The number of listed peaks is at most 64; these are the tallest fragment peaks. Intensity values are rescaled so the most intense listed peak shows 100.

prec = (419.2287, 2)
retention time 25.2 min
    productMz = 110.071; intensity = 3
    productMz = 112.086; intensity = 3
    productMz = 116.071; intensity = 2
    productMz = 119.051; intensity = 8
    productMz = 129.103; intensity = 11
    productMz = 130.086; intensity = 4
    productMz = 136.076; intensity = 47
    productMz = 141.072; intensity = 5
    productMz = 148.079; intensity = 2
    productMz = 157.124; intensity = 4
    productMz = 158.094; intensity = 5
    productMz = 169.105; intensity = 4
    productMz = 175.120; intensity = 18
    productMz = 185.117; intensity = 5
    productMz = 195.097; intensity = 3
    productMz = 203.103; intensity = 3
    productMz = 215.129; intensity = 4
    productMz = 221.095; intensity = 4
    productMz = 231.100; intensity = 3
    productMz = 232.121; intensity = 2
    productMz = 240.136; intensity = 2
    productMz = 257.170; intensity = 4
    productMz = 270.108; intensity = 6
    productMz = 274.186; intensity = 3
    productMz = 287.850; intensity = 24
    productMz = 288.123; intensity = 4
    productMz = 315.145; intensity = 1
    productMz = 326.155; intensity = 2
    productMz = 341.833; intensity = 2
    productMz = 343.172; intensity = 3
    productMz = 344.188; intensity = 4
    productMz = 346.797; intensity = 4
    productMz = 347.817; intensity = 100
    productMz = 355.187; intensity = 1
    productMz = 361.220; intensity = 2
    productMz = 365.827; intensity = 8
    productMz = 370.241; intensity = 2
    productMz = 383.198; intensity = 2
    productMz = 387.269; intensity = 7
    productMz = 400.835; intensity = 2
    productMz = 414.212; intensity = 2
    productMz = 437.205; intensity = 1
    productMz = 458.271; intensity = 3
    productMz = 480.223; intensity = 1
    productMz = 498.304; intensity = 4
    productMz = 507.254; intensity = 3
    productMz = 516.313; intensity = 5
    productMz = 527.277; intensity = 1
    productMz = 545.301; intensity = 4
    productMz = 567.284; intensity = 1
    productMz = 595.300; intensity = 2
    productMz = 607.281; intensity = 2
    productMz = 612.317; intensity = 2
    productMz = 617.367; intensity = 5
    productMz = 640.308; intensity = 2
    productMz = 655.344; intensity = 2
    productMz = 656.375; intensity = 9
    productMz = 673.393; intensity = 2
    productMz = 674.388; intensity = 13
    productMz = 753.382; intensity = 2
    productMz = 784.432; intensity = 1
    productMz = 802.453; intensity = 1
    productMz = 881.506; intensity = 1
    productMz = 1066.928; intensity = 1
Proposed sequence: YGTELVR
Certainty: 0.99
Modified residues: none | Chemical formula: C37H60N10O12 | Calculated monoisotopic mass: 836.4392 Da | Backbone bonds with an ion: 6 of 6 | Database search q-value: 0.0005 | Protein match: sulfate adenylyltransferase (Cgl2814, Q8NLX2) | Taxon: Corynebacterium glutamicum | Order not shown by the fragments: none
Ions assigned:
| m/z | ion |
|---|---|
| 136.076 | imm Y |
| 158.094 | y_1-17 |
| 175.120 | y_1 |
| 221.095 | b_2 |
| 270.108 | int(GTE-18) |
| 274.186 | y_2 |
| 288.123 | int(GTE) |
| 370.241 | y_3-17 |
| 387.269 | y_3 |
| 498.304 | y_4-18 |
| 516.313 | y_4 |
| 617.367 | y_5 |
| 656.375 | y_6-18 |
| 674.388 | y_6 |

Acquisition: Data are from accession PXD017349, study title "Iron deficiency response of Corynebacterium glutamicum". Derived from Corynebacterium glutamicum ATCC 13032. Sample details: strain: ATCC 13032; genotype: wild type; material: cells; medium: glucose minimal medium; time: late exponential phase; treatment: regular iron; dose: 36 µM iron. The protein sample was treated with trypsin for digestion. The measurements were made on TripleTOF 6600.